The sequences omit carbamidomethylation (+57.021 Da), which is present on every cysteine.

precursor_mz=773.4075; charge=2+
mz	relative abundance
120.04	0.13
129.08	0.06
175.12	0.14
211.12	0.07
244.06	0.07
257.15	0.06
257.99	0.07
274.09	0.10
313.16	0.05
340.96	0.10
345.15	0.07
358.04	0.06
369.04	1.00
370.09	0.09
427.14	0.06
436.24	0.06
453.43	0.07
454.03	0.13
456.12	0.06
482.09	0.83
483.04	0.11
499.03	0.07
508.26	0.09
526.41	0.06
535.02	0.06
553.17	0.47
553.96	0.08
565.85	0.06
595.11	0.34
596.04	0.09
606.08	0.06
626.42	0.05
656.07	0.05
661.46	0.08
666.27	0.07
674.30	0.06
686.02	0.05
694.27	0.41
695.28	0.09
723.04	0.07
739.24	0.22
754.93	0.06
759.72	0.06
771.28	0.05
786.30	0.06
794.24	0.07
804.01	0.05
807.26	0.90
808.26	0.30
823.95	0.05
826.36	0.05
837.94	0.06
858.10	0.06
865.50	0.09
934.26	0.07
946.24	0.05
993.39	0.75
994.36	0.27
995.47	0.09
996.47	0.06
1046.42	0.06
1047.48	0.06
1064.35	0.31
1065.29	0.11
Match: [-17.0265]-QEQLAWIVSYAVR [secure]
PTMs: cyclisation to pyroglutamate on the N-terminus | Elemental formula: C72H108N18O20 | Share of listed intensity explained: 75% | Bonds covered: 10 of 12
Marked peaks: 175.12 y1, 274.09 y2, 345.15 y3, 508.26 y4, 595.11 y5, 694.27 y6, 807.26 y7, 993.39 y8, 1064.35 y9, 369.04 b3, 482.09 b4, 553.17 b5, 739.24 b6, 257.15 y2-17, 1046.42 y9-18, 1047.48 y9-17, 934.26 b8-17, 340.96 a3, 454.03 a4, 370.09 b3 M+1, 483.04 b4 M+1, 596.04 y5 M+1, 695.28 y6 M+1, 808.26 y7 M+1, 994.36 y8 M+1, 1065.29 y9 M+1

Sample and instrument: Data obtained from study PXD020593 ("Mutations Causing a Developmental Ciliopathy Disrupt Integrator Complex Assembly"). The study's record names Drosophila melanogaster and Homo sapiens. Sample conditions: strain: S2. Digestion enzyme: trypsin. The measurements were made on Orbitrap Fusion. Expect fragment mass errors of up to 0.5 m/z.